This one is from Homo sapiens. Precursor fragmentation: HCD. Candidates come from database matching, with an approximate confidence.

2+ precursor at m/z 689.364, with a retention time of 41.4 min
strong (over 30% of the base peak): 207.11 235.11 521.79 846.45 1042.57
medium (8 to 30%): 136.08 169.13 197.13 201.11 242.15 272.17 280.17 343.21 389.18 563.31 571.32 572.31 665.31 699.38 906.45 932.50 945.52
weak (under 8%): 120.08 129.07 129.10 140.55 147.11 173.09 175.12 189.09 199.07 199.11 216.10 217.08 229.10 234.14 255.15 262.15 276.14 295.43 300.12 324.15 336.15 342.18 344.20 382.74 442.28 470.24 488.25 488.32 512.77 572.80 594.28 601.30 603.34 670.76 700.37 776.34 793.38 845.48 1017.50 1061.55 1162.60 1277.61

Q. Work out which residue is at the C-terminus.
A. That is arginine (R).

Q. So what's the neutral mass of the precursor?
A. With 1.00728 as the proton mass, (m/z − 1.00728) × 2 = 1376.713 Da.

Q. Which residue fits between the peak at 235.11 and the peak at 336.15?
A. The observed gap, 101.04, agrees with the residue mass of threonine (T), 101.05.

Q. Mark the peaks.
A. y1 (175.12); y2 (272.17); y3 (343.21); y4 (442.28); y5 (571.32); y6 (699.38); y7 (846.45); y8 (945.52); y9 (1042.57); y9++ (521.79); y10++ (572.31); b2 (235.11); b3 (336.15); y2-NH3 (255.15); y10-H2O++ (563.31); b9-H2O (1017.50); a2 (207.11); internal-PV-CO (169.13); internal-AT (173.09); internal-PV (197.13); internal-TP (199.11); internal-FQ (276.14); internal-PVF (344.20); F immonium (120.08); Y immonium (136.08)

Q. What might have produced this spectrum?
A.
1) YATPVFQEVAPR 0.99

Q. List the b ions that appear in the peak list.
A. b2 and b3.

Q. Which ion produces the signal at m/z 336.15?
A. You are looking at b3 at m/z 336.15, which corresponds to the first 3 residues (YAT), charge 1+.

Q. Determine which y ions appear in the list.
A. y1, y2, y3, y4, y5, y6, y7, y8, y9 and y10.